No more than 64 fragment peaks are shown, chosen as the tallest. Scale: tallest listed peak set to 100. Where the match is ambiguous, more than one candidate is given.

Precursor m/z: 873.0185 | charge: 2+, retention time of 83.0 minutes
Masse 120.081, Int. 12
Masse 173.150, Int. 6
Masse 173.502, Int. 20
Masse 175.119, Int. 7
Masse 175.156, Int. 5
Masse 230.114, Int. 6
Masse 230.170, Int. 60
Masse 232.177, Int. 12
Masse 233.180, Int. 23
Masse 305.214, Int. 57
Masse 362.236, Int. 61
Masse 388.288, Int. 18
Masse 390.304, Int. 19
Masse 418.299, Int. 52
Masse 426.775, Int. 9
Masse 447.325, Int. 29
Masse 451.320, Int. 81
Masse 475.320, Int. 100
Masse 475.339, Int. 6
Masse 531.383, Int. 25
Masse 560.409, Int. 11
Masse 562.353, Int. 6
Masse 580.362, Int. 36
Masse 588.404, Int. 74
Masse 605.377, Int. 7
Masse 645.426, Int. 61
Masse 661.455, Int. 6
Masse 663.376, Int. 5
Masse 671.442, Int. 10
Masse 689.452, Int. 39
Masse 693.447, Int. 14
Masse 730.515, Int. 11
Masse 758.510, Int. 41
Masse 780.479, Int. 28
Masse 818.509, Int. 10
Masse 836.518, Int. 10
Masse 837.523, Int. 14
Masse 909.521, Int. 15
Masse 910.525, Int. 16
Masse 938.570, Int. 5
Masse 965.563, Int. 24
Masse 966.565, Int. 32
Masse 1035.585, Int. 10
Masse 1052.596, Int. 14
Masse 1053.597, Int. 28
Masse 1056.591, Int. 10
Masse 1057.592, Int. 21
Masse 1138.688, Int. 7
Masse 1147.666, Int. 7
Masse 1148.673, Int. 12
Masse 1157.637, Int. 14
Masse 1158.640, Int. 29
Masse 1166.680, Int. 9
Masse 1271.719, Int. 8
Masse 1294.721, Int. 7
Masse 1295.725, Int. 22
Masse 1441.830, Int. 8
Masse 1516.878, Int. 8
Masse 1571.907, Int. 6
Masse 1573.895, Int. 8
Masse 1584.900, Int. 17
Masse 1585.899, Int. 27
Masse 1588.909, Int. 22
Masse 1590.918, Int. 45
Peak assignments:
451.320: y1
580.362: y2
693.447: y3
780.479: y4
909.521: y5
1056.591: y6
1157.637: y7
362.236: b1
475.320: b2
588.404: b3
689.452: b4
836.518: b5
965.563: b6
1052.596: b7
1294.721: b9
562.353: y2-H2O
671.442: b4-H2O
818.509: b5-H2O
1147.666: b8-H2O
447.325: a2
560.409: a3
661.455: a4
120.081: immonium F
305.214: intact tag
910.525: y5 13C
ID: [TMTpro]-GLITFESLEK[TMTpro]
Conf.: 99%
Formula: C68[13C]14H135N13[15N]4O23
Mass error: -2.5 ppm
Share of listed intensity explained: 48%
Cleavages seen: 9 of 9
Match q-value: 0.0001
Protein: Plasminogen receptor (KT) (Plgrkt, D4ACN8)
Residues: 126-135
Order not shown by the fragments: none

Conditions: The origin of the sample is Rattus norvegicus. Recorded for this sample: material: whole brain. Digestion of the proteins employed trypsin. Fragmentation: HCD; instrument: Orbitrap Fusion.